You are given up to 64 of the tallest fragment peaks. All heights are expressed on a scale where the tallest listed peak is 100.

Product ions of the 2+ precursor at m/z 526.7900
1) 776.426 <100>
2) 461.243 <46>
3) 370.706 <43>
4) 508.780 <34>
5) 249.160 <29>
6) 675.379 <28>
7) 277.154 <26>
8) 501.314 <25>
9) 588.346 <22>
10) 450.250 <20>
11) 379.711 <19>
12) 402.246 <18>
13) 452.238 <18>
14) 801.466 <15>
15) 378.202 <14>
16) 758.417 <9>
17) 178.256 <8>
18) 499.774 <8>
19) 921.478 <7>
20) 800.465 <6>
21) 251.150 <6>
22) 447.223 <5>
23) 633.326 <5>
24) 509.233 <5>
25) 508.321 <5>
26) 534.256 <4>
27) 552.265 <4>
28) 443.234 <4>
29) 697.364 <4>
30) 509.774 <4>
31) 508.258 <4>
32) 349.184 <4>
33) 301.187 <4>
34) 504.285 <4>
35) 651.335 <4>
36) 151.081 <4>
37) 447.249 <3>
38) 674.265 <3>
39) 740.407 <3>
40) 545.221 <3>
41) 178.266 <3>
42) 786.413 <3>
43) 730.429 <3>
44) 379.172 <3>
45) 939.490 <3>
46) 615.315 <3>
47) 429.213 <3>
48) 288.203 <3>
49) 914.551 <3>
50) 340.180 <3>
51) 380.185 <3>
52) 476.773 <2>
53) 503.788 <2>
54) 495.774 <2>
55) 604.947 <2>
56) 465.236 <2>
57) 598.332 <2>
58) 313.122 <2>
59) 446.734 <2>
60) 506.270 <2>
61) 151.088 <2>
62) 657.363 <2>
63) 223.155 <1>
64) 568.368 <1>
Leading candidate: IYTSSVNRL, 99%
Modified residues: none
Bonds covered: 8 of 8
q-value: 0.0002
Source protein: Coatomer subunit beta' (COPB2, P35606)
Stretches of unproven order: none
Peak assignments: 288.203 is y2, 402.246 is y3, 501.314 is y4, 588.346 is y5, 675.379 is y6, 776.426 is y7, 939.490 is y8, 277.154 is b2, 378.202 is b3, 465.236 is b4, 552.265 is b5, 651.335 is b6, 921.478 is b8, 461.243 is b8 2+, 657.363 is y6-H2O, 758.417 is y7-H2O, 379.711 is y7-H2O 2+, 447.223 is b4-H2O, 534.256 is b5-H2O, 633.326 is b6-H2O, 452.238 is b8-H2O 2+, 249.160 is a2

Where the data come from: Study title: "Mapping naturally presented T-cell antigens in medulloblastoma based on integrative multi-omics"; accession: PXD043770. Material from Homo sapiens was analysed. Recorded for this sample: material: brain tumor tissue; clinical group: medulloblastoma; extract: HLA class I immunoprecipitation (W6/32). Undigested sample; no protease applied. How were the spectra acquired? On Orbitrap Fusion Lumos, using CID.